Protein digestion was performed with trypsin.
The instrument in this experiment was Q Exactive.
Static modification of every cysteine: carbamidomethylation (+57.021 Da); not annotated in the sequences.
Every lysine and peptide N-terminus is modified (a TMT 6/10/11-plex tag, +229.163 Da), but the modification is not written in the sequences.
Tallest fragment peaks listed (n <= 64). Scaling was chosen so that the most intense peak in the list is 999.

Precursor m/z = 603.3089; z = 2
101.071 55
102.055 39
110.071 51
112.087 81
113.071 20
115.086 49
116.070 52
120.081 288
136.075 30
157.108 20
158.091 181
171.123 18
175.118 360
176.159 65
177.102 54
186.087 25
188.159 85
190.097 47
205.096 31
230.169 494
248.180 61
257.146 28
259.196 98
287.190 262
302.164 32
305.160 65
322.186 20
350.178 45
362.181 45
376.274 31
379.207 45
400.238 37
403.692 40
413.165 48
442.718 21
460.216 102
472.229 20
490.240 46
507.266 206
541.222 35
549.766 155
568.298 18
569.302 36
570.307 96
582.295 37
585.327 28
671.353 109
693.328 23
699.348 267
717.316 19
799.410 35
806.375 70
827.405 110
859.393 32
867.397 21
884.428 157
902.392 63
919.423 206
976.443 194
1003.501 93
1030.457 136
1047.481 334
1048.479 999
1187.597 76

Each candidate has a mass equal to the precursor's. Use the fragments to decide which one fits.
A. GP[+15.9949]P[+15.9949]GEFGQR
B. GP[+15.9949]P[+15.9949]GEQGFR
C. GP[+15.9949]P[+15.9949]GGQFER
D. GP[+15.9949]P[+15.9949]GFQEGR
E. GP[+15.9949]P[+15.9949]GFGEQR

Choice B (GP[+15.9949]P[+15.9949]GEQGFR).

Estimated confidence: very likely
Labelled peaks:
101.071: immonium Q
102.055: immonium E
112.087: immonium R-NH3
120.081: immonium F
157.108: y1-H2O
158.091: y1-NH3
175.118: y1
177.102: GF-CO internal
186.087: QG internal
205.096: GF internal
230.169: cleaved tag
259.196: a1
287.190: b1
305.160: y2-NH3
322.186: y2
362.181: y3-NH3
379.207: y3
400.238: b2
403.692: y7++
413.165: P[+15.9949]P[+15.9949]GE internal
460.216: y8++
490.240: y4-NH3
507.266: y4
541.222: P[+15.9949]P[+15.9949]GEQ internal
570.307: b4
671.353: a5
693.328: y6
699.348: b5
799.410: a6
806.375: y7
827.405: b6
867.397: b7-NH3
884.428: b7
902.392: y8-NH3
919.423: y8